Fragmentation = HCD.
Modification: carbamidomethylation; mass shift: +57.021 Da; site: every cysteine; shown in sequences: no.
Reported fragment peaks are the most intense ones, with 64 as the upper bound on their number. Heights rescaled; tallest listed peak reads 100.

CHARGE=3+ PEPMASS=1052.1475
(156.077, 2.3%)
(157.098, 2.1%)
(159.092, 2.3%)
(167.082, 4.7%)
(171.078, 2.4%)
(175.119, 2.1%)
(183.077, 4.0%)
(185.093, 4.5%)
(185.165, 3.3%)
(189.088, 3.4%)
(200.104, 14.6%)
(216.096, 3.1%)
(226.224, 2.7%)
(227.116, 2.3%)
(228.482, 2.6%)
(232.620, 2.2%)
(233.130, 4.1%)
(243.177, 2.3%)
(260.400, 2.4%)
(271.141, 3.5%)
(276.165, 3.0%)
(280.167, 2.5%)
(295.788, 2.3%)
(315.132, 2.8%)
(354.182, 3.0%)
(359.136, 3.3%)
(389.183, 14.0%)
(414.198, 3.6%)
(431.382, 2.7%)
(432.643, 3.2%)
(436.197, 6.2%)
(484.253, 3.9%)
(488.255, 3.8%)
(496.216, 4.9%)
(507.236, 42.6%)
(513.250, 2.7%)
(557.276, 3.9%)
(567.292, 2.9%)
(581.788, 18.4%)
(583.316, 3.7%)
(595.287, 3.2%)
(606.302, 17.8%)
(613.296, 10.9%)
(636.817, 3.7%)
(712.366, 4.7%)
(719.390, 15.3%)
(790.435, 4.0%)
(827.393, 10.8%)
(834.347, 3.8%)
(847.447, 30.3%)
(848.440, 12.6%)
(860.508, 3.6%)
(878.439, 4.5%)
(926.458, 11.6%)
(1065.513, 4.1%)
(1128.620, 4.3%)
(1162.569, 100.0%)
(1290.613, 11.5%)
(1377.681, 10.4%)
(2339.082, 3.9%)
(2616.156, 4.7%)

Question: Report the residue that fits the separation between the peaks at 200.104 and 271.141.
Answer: Measured gap 71.037 versus residue mass 71.037: a match to alanine (A).

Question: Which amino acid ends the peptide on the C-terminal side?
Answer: The residue is arginine (R).

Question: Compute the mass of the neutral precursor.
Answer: In daltons, 3153.421, from (m/z − 1.00728) × 3.

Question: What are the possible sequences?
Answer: AQAGADVVDVAADSMSGMTSQPSMGALVACTR, probability 99%

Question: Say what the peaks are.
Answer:
ion	m/z
y11	1162.569
y4	507.236
y8	847.447
y11^2+	581.788
y5	606.302
y6	719.390
b2	200.104
b10	926.458
y12	1290.613
b7	613.296
b9	827.393
y13	1377.681
y3	436.197
b6-18	496.216
internal-PS-18	167.082
b8	712.366
internal-PS	185.093
y10	1065.513
y7	790.435
b2-17	183.077
internal-PSMGAL	557.276
y12-18^2+	636.817
internal-TSQP	414.198
b3	271.141
internal-TS	189.088
b7-18	595.287
internal-SQ	216.096
y2	276.165
internal-AGAD	315.132
internal-TS-18	171.078
internal-PS-28	157.098
y1	175.119

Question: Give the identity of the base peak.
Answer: m/z 1162.569 = y11; the last 11 residues (PSMGALVACTR), charge 1+.

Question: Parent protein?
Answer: Pyruvate carboxylase, mitochondrial (PC, P11498), residues 787 to 818.

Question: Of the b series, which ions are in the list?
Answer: b2, b3, b7, b8, b9 and b10.